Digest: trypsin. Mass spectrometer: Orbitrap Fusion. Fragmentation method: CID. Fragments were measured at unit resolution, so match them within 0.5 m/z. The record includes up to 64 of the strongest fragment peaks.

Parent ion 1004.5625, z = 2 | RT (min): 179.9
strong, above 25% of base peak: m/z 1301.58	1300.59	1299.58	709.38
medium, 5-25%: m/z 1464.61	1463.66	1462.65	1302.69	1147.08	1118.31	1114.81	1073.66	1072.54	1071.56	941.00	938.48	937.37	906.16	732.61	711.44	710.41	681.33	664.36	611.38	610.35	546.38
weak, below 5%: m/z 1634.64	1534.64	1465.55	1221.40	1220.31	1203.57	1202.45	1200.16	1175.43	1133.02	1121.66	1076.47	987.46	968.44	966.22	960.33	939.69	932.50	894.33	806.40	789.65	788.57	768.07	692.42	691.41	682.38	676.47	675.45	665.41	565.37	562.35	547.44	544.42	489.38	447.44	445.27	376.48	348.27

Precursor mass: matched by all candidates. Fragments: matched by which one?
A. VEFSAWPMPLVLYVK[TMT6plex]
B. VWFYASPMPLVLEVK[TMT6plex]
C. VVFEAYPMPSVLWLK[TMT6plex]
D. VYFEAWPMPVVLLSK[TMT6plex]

Result: C, VVFEAYPMPSVLWLK[TMT6plex]. The counts of b and y ions that match are 1 for A, 2 for B, 14 for C and 5 for D.

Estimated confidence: 99%
What each peak is:
- y2, 489.38
- b5, 546.38
- b5 iso1, 547.44
- y3, 675.45
- a6, 681.33
- b6-H2O, 691.41
- b6, 709.38
- y4, 788.57
- b7, 806.40
- b8, 937.37
- y7, 1071.56
- y9, 1299.58
- y10, 1462.65